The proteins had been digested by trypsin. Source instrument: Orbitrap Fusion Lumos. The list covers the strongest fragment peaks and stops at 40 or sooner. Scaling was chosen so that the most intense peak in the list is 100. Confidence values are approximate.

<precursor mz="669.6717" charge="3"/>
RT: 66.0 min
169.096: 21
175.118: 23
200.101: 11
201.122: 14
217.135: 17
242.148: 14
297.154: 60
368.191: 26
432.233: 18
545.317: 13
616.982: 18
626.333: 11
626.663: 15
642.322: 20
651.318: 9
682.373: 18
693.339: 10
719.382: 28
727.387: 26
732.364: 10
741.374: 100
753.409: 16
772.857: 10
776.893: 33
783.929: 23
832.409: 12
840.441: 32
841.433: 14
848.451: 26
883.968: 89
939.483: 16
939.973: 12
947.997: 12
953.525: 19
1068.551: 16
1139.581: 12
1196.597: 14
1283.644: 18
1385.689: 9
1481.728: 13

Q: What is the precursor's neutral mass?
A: Neutral mass = 3 × (m/z − 1.00728) = 2005.993 Da.

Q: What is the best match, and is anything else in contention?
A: SAPAQAPTSGADLSAHLWAR
How sure: 99%

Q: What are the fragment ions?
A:
y14 2+	741.37
PAQ internal	297.15
y15 2+	776.89
y7	840.44
APAQ internal	368.19
y1	175.12
AP internal	169.10
y12 2+	642.32
y8	953.53
y12	1283.64
y5	682.37
y3	432.23
y18 3+	616.98
y6	753.41
y9	1068.55
y11	1196.60
LS internal	201.12
y4	545.32
y14	1481.73
y10	1139.58
y16-NH3 2+	832.41
AQ internal	200.10
y14-H2O 2+	732.36